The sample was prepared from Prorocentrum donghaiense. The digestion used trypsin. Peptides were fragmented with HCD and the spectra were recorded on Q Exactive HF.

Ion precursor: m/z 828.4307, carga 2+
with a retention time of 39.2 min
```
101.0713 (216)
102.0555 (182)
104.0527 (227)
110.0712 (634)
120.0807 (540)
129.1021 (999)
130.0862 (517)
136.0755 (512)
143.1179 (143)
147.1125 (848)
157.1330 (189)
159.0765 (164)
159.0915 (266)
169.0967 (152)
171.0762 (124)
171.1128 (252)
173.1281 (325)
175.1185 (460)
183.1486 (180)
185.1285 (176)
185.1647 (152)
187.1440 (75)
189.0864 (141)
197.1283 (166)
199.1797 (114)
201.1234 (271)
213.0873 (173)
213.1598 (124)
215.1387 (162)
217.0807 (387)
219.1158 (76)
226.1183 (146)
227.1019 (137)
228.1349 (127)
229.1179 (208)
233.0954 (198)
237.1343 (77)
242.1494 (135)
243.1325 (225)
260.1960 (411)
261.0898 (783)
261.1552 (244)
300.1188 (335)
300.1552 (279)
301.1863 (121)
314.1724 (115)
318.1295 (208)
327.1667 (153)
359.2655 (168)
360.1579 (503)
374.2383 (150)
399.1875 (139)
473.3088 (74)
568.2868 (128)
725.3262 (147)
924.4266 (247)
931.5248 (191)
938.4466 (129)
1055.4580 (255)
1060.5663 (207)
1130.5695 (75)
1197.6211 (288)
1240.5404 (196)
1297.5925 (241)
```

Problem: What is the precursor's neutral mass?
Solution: M = (m/z − 1.00728) × 2 = 1654.847 Da.

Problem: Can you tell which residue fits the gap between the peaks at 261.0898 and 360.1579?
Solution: With a residue mass of 99.0684, valine (V) matches the gap of 99.0681.

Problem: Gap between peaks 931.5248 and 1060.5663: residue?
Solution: Gap of 129.0415 observed, consistent with residue mass 129.0426 for glutamate (E).

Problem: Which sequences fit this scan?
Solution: MEVVHEAQMLEVLK
Certainty: firm, 99%

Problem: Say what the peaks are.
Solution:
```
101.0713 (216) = immonium Q
102.0555 (182) = immonium E
104.0527 (227) = immonium M
110.0712 (634) = immonium H
120.0807 (540) = none
129.1021 (999) = y1-H2O
130.0862 (517) = y1-NH3
136.0755 (512) = none
143.1179 (143) = none
147.1125 (848) = y1
157.1330 (189) = none
159.0765 (164) = none
159.0915 (266) = none
169.0967 (152) = none
171.0762 (124) = none
171.1128 (252) = none
173.1281 (325) = none
175.1185 (460) = none
183.1486 (180) = none
185.1285 (176) = none
185.1647 (152) = none
187.1440 (75) = none
189.0864 (141) = none
197.1283 (166) = none
199.1797 (114) = none
201.1234 (271) = none
213.0873 (173) = none
213.1598 (124) = none
215.1387 (162) = none
217.0807 (387) = none
219.1158 (76) = none
226.1183 (146) = none
227.1019 (137) = none
228.1349 (127) = none
229.1179 (208) = none
233.0954 (198) = a2
237.1343 (77) = none
242.1494 (135) = none
243.1325 (225) = none
260.1960 (411) = y2
261.0898 (783) = b2
261.1552 (244) = none
300.1188 (335) = none
300.1552 (279) = none
301.1863 (121) = none
314.1724 (115) = none
318.1295 (208) = none
327.1667 (153) = none
359.2655 (168) = y3
360.1579 (503) = b3
374.2383 (150) = none
399.1875 (139) = none
473.3088 (74) = none
568.2868 (128) = none
725.3262 (147) = b6
924.4266 (247) = b8
931.5248 (191) = y8
938.4466 (129) = none
1055.4580 (255) = b9
1060.5663 (207) = y9
1130.5695 (75) = none
1197.6211 (288) = y10
1240.5404 (196) = none
1297.5925 (241) = b11
```